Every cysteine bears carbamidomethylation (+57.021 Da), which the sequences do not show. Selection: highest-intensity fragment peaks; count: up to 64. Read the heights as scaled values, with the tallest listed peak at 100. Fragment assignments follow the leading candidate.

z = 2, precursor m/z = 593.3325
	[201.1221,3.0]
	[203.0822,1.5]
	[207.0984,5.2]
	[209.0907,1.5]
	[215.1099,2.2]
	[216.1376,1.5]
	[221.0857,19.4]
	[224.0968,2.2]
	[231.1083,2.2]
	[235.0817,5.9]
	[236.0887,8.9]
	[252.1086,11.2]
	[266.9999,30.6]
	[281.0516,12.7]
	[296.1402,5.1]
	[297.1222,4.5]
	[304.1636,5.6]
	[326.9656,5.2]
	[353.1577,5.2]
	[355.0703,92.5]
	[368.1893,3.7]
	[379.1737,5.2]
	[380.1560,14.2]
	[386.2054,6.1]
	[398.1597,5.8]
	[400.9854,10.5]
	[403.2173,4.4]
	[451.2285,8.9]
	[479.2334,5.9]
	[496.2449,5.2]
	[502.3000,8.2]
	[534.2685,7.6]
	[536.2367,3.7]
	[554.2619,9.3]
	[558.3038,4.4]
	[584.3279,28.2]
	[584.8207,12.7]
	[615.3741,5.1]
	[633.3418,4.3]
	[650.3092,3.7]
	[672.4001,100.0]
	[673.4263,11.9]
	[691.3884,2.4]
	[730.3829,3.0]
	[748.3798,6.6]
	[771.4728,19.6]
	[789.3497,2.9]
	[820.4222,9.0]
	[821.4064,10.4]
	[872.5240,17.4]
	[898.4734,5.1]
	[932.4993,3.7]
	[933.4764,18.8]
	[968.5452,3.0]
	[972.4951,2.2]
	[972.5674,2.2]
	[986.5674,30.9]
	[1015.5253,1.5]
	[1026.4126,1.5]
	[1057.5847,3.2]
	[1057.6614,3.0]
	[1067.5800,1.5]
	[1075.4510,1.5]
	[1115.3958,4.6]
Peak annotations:
* 304.1636 = y2 +ER
* 502.3000 = y4 +VV
* 615.3741 = y5 +L
* 672.4001 = y6 +G
* 771.4728 = y7 +V
* 872.5240 = y8 +T
* 986.5674 = y9 +N
* 1057.5847 = y10 +A
* 386.2054 = y3-NH3
* 968.5452 = y9-H2O
* 296.1402 = b3-H2O
* 297.1222 = b3-NH3
* 398.1597 = b4-NH3
* 496.2449 = b5-H2O
* 554.2619 = b6-NH3
* 584.3279 = parent-H2O++
* 584.8207 = parent-NH3++
* 201.1221 = int. TV
Candidates, best first:
1) QANTVGLVVER - very strong
PTMs: none; Molecular formula: C50H88N16O17; Calculated monoisotopic mass: 1184.6513 Da; Error: -0.7 ppm; Intensity explained: 42%; Bond coverage: 8 of 10; Protein match: 3-hydroxyanthranilate 3,4-dioxygenase (HAAO, A0A8C7PR48); Order not shown by the fragments: E10-R11

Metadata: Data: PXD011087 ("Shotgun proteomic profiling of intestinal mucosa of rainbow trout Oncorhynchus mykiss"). Sample origin: Oncorhynchus mykiss. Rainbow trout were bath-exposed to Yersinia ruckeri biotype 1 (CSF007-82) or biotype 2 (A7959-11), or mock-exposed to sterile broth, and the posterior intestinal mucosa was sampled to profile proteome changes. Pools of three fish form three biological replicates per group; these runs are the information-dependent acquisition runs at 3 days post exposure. The sample: material: posterior intestinal mucosa; treatment: Yersinia ruckeri biotype 2 (A7959-11) bath exposure; time: 3 days post exposure; extract: FASP tryptic digest. Digestion: trypsin. Spectra were acquired on TripleTOF 5600.